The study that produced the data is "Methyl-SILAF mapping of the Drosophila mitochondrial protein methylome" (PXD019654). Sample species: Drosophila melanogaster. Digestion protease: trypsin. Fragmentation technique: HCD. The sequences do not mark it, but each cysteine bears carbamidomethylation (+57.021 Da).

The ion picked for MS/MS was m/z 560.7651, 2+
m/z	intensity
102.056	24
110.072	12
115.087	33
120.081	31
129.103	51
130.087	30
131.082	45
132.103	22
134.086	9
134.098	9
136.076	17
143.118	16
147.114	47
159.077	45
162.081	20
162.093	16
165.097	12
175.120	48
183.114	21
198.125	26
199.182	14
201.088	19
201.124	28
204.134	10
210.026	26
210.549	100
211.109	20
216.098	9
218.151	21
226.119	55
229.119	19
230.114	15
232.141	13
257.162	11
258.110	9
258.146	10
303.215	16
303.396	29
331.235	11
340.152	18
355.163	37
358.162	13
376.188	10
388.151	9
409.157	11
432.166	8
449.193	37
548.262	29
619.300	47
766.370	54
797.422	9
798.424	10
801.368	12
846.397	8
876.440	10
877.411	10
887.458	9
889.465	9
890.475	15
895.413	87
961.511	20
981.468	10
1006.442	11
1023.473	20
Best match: PQEFAVGCGR (secure, 99%)
Modifications: only the fixed ones | Formula: C47H73N15O15S | Theoretical neutral mass: 1119.5131 Da | Precursor error: +2.2 ppm | Cleavages seen: 8 of 9 | Order taken from the database: G7-C8
Identified fragments:
102.056	24	imm E
110.072	12	?
115.087	33	?
120.081	31	imm F
129.103	51	?
130.087	30	?
131.082	45	?
132.103	22	?
134.086	9	?
134.098	9	?
136.076	17	?
143.118	16	?
147.114	47	?
159.077	45	?
162.081	20	?
162.093	16	?
165.097	12	?
175.120	48	y1
183.114	21	?
198.125	26	a2
199.182	14	?
201.088	19	?
201.124	28	?
204.134	10	?
210.026	26	?
210.549	100	?
211.109	20	?
216.098	9	?
218.151	21	?
226.119	55	b2
229.119	19	?
230.114	15	?
232.141	13	y2
257.162	11	?
258.110	9	?
258.146	10	?
303.215	16	?
303.396	29	?
331.235	11	?
340.152	18	?
355.163	37	b3
358.162	13	?
376.188	10	?
388.151	9	?
409.157	11	?
432.166	8	y4-NH3
449.193	37	y4
548.262	29	y5
619.300	47	y6
766.370	54	y7
797.422	9	?
798.424	10	?
801.368	12	?
846.397	8	?
876.440	10	?
877.411	10	?
887.458	9	?
889.465	9	?
890.475	15	?
895.413	87	y8
961.511	20	?
981.468	10	?
1006.442	11	y9-NH3
1023.473	20	y9